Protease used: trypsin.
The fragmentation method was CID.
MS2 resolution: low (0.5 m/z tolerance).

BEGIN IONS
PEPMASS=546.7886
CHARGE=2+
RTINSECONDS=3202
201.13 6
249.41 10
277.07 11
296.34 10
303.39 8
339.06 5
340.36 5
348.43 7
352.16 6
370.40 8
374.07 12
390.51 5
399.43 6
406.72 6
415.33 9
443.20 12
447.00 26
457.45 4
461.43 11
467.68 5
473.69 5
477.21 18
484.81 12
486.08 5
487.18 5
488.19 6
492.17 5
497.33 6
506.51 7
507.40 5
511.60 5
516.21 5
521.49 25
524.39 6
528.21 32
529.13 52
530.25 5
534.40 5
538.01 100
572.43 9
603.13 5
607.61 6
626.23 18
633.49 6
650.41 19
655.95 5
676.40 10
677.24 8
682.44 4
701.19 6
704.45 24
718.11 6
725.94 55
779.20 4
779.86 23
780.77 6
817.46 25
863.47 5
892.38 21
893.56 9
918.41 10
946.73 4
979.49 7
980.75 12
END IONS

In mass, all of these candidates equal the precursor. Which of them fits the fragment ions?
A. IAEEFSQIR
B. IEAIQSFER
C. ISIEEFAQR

(C)
The counts of b and y ions that match are 7 for A, 5 for B and 13 for C.

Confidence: very strong, 99%
Matched peaks: precursor-H2O^2 = 538.01, y7^2 = 447.00, y4 = 521.49, y7 = 892.38, y5 = 650.41, y3 = 374.07, b4 = 443.20, b8 = 918.41, b3-H2O = 296.34, b5 = 572.43, y7 isotope = 893.56, y2 = 303.39, y8 = 979.49, b2 = 201.13